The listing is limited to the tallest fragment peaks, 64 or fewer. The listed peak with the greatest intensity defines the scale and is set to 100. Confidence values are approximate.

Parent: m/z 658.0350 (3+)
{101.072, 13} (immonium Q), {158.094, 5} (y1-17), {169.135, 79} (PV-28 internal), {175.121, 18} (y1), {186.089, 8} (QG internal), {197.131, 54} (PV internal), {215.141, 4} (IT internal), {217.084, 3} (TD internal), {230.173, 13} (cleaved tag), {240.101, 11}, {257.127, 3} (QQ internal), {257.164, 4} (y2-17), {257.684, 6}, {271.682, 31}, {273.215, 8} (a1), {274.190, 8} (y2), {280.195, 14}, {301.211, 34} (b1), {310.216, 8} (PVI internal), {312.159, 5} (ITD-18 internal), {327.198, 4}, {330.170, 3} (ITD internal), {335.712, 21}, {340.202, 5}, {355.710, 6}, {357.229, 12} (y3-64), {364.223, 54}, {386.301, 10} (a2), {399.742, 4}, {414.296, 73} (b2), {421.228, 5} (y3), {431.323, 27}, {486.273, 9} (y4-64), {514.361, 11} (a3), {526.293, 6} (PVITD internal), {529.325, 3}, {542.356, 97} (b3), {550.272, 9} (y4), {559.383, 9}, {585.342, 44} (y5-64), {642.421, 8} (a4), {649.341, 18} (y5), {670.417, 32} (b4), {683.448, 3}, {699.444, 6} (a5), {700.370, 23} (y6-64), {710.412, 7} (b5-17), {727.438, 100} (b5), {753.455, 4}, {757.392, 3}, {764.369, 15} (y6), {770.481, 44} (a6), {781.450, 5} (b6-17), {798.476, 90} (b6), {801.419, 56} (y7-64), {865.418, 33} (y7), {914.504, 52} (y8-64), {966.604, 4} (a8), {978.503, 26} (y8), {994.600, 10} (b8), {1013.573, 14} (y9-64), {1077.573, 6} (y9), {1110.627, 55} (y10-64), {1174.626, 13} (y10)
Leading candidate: (tmt)-ALQQGAPVITDVEM(ox)VR (99%)
Mods: a TMT 6/10/11-plex tag on the N-terminus and oxidation on M14
Monoisotopic mass: 1971.0662 Da
Precursor error: +8.6 ppm
Cleavages seen: 15 of 15
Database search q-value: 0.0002
Protein's organism: Desulfitobacterium hafniense
Observed mass: 1971.083 Da
Order not shown by the fragments: none

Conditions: Organism(s): Desulfitobacterium hafniense DCB-2. Sample conditions: strain: DCB-2; material: cells; extract: OFF-Gel peptide fraction; fraction: 02. Peptides were generated by digestion with trypsin. For these measurements the instrument was Orbitrap Fusion Lumos and fragmentation was done by HCD.